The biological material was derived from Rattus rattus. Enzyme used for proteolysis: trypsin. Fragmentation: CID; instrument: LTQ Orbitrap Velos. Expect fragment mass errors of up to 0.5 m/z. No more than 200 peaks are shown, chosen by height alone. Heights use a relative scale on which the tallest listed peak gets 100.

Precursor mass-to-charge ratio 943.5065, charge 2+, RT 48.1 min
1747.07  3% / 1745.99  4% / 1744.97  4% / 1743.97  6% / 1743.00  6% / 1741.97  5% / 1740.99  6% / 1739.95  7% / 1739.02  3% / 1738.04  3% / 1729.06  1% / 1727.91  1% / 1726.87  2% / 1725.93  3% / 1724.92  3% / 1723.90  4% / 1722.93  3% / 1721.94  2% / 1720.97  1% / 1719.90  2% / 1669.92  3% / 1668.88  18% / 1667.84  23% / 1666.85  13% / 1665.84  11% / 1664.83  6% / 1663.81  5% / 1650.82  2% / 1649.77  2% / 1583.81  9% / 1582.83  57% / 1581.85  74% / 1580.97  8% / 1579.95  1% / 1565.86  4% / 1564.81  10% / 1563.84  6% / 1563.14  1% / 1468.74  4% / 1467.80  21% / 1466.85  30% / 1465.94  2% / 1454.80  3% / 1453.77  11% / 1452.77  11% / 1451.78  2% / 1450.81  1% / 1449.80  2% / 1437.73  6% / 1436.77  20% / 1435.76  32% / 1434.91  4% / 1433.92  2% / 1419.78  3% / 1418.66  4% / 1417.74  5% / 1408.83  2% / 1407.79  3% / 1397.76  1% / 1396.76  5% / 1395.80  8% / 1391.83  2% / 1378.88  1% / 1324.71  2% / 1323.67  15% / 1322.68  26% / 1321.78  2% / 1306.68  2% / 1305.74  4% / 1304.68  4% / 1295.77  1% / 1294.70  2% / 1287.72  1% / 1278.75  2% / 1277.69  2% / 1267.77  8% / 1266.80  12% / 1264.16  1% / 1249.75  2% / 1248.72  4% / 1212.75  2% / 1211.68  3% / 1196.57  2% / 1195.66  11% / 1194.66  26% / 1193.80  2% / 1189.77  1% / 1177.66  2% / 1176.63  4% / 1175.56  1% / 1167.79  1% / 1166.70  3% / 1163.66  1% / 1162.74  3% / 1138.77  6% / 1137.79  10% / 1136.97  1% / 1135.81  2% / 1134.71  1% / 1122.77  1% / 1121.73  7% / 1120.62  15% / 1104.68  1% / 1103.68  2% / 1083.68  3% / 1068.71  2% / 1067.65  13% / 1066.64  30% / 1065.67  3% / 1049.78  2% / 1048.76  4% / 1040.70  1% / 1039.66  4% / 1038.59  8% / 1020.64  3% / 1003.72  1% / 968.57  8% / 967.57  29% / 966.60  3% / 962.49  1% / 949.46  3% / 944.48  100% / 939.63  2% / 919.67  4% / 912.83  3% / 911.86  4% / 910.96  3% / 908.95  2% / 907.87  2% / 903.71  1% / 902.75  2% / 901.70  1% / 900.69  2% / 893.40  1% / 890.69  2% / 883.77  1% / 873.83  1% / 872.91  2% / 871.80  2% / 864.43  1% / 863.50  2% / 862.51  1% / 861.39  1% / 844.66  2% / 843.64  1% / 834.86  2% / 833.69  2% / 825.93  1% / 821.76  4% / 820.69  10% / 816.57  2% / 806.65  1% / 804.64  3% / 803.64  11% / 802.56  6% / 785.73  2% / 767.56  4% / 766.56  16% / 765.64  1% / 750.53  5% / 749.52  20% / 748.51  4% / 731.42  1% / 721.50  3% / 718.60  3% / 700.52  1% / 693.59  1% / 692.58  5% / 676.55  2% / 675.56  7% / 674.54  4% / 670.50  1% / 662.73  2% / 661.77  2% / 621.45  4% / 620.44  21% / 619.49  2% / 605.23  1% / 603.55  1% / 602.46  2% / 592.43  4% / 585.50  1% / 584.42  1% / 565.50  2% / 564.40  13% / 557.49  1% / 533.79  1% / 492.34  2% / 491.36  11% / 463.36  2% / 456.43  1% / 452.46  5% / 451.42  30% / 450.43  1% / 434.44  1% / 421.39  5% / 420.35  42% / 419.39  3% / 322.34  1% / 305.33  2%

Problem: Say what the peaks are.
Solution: y1 (451.42), y2 (564.40), y3 (692.58), y4 (820.69), y5 (919.67), y6 (1137.79), y7 (1266.80), y8 (1395.80), y9 (1466.85), b1 (420.35), b2 (491.36), b3 (620.44), b4 (749.52), b5 (967.57), b6 (1066.64), b7 (1194.66), b8 (1322.68), b9 (1435.76), y3-H2O (674.54), y3-NH3 (675.56), y4-H2O (802.56), y4-NH3 (803.64), y6-NH3 (1120.62), y9-NH3 (1449.80), b3-H2O (602.46), b5-H2O (949.46), b7-H2O (1176.63), b8-H2O (1304.68), b8-NH3 (1305.74), b9-H2O (1417.74), a2 (463.36), a3 (592.43), a4 (721.50), a6 (1038.59), a7 (1166.70), b1 M+1 (421.39), y1 M+1 (452.46), b2 M+1 (492.34), y2 M+1 (565.50), b3 M+1 (621.45), y3-NH3 M+1 (676.55), y3 M+1 (693.59), b4 M+1 (750.53), y4-NH3 M+1 (804.64), y4 M+1 (821.76), b5 M+1 (968.57), b6 M+1 (1067.65), y6-NH3 M+1 (1121.73), y6 M+1 (1138.77), b7 M+1 (1195.66), y7 M+1 (1267.77), b8-NH3 M+1 (1306.68), b8 M+1 (1323.67), y8 M+1 (1396.76), b9-H2O M+1 (1418.66), b9 M+1 (1436.77), y9-NH3 M+1 (1450.81), y9 M+1 (1467.80)

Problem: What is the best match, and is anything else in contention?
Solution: [iTRAQ8plex]-DAEEW[Dioxidation]VQQLK[iTRAQ8plex] [probable, 90%]

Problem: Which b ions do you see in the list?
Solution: b1, b2, b3, b4, b5, b6, b7, b8 and b9.

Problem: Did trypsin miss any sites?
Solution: It has none.

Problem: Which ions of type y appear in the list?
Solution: y1, y2, y3, y4, y5, y6, y7, y8 and y9.

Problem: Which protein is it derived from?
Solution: Src kinase-associated phosphoprotein 2 (Skap2, Q920G0, Rattus norvegicus), residues 206 to 215.